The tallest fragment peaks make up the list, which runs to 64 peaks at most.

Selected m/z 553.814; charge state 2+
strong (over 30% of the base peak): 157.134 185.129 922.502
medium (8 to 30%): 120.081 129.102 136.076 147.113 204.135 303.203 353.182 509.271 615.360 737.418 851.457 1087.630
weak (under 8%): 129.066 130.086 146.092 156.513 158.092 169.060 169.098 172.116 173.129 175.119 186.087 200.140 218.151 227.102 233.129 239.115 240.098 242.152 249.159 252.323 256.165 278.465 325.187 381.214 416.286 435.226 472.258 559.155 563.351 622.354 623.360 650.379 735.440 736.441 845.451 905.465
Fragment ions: 120.081 F immonium, 129.102 y1-H2O, 130.086 y1-NH3, 147.113 y1, 157.134 a2, 158.092 int. AN-CO, 185.129 b2, 186.087 int. AN, 204.135 y2, 256.165 b3, 303.203 y3, 353.182 b4-NH3, 416.286 y4, 435.226 int. SSFL, 563.351 y5, 650.379 y6, 737.418 y7, 851.457 y8, 905.465 y9-NH3, 922.502 y9
Potential peptides:
1. ALANSSFLVGK (prob. 99%)
Mods: none
Explained intensity: 69%
Order not shown by the fragments: A1-L2

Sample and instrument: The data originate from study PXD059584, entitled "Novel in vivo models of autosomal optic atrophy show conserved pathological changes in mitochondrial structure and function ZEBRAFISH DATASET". The sample was prepared from Danio rerio. Digestion: trypsin. MS instrument: Q Exactive. Fragment m/z values are singly charged equivalents where a charge could be assigned, and as recorded otherwise.